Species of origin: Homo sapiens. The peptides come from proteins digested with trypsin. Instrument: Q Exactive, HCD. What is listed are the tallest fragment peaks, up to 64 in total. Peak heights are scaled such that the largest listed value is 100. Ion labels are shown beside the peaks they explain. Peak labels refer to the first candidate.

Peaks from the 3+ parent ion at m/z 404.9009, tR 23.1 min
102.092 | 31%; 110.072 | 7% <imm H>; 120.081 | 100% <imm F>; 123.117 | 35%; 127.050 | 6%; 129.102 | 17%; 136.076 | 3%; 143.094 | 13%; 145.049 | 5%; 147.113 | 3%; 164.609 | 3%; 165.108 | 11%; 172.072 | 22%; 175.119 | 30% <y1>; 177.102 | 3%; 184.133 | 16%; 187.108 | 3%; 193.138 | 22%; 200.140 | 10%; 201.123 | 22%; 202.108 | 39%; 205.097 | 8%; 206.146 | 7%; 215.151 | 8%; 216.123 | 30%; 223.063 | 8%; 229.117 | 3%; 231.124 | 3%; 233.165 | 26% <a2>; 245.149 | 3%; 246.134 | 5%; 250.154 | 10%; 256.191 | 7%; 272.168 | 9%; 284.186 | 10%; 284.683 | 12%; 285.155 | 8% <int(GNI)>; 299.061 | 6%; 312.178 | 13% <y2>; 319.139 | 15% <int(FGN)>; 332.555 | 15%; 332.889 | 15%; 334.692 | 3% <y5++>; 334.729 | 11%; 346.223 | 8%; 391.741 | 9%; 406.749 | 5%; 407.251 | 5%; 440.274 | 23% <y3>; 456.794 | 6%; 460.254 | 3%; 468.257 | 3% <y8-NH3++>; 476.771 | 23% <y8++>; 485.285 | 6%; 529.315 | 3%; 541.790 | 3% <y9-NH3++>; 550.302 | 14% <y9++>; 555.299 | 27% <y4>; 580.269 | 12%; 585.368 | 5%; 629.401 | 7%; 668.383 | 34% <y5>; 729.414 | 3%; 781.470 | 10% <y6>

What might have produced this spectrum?
LFGNILDKHR [99%]